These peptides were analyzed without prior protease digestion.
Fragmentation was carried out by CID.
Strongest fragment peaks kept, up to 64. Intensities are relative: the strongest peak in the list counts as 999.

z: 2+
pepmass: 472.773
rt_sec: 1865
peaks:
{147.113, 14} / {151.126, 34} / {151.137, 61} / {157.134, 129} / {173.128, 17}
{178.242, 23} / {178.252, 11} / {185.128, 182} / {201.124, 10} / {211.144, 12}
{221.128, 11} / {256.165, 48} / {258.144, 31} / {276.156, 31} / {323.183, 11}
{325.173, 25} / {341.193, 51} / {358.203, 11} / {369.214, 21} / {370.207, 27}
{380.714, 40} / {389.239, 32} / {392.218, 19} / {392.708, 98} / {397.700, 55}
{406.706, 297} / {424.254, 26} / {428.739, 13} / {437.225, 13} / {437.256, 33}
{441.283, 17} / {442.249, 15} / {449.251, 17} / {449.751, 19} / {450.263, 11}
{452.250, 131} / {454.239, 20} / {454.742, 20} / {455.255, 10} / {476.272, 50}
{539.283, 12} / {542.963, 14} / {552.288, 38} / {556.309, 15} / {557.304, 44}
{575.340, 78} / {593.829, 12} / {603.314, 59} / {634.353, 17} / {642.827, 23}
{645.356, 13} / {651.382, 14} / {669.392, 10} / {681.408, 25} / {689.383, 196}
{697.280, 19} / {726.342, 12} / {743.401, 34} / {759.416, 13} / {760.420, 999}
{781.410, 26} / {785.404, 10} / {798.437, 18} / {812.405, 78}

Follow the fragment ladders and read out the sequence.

The precursor at m/z 472.773, charge 2+, has a neutral mass of 943.531 Da.

y ions, from the C-terminus, starting at water plus a proton (19.018):
y1 147.113: +128.095 = K
y2 276.156: +129.043 = E
y3 389.239: +113.083 = L/I
y4 476.272: +87.033 = S
y5 575.340: +99.068 = V
y6 689.383: +114.043 = N
y7 760.420: +71.037 = A
MH+ exceeds the last y ion by 184.12, corresponding to tentatively A + L/I, order unknown

Here is the b series, read from the N-terminus and starting from a proton (1.007):
b2 185.128: +184.121 = tentatively A + L/I, order unknown
b3 256.165: +71.037 = A
b4 370.207: +114.042 = N
b6 556.309: +186.102 = tentatively S + V, order unknown
b7 669.392: +113.083 = L/I
b8 798.437: +129.045 = E
Difference between MH+ less water and the last b ion: 128.09 = K

Reading, N- to C-terminus: (184.121 Da)ANVSLEK (unresolved stretches are given as masses). Leu and Ile weigh the same, so both are written L.

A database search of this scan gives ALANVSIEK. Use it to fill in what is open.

AL weighs 184.121, for the gap of 184.121.
Its calculated mass is 943.534 Da, and the precursor gives 943.531.

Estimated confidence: 99%
Peak labels: 760.420 = y7, 689.383 = y6, 185.128 = b2, 452.250 = b5-17, 157.134 = a2, 575.340 = y5, 476.272 = y4, 256.165 = b3, 380.714 = y7^2, 437.256 = y8^2, 389.239 = y3, 276.156 = y2, 258.144 = y2-18, 370.207 = b4, 781.410 = b8-17, 798.437 = b8, 173.128 = SI-28 internal, 556.309 = b6, 651.382 = b7-18, 147.113 = y1, 428.739 = y8-17^2, 539.283 = b6-17, 201.124 = SI internal, 669.392 = b7
Apparently also in the isolation window: SPRPGGPYL (2+, m/z 472.25): 341.193 = b3, 392.218 = y3, 552.288 = b6, 603.314 = y6, 759.416 = y7, 812.405 = b8